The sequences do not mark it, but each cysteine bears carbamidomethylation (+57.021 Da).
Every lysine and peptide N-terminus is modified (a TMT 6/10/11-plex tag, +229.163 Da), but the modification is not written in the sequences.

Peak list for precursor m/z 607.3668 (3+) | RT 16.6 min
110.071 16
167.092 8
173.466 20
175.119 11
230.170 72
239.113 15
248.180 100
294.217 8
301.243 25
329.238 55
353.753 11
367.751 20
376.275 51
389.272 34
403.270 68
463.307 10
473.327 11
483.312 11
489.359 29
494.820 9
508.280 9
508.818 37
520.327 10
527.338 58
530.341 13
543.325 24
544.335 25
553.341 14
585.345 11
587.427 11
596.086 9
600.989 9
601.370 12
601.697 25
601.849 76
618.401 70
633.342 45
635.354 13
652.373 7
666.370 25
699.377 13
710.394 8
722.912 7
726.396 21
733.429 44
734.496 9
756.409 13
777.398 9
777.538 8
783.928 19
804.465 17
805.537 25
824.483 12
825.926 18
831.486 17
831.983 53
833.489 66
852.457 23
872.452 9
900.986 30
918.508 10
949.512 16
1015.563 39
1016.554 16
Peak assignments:
601.85  b7^2
230.17  intact tag
618.40  y3
403.27  b3^2
376.28  y1
733.43  y4
1015.56  y7
508.82  b5^2
489.36  y2
601.70  p-17^3
544.34  b6^2
666.37  b8^2
805.54  b3
367.75  b2^2
804.47  y5
587.43  b1
918.51  y6
734.50  b2
508.28  y7^2
294.22  b1^2
777.54  a3
722.91  b9^2
Candidate: KFAPNAN(+0.98)EIK 99%
Mods: deamidation on N7; Explained intensity: 43%; Bond coverage: 9 of 9; Order taken from the database: none

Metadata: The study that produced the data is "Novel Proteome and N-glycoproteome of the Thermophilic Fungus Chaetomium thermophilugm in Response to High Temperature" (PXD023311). Source organism: Thermochaetoides thermophila. Recorded for this sample: strain: CGMCC 3.17990; material: mycelium; medium: CCM medium; time: 3 days growth; temperature: 30, 50 and 55 °C mixed in one TMT set; fraction: 6. The protease used was trypsin. Instrument and fragmentation method: Q Exactive Plus, HCD.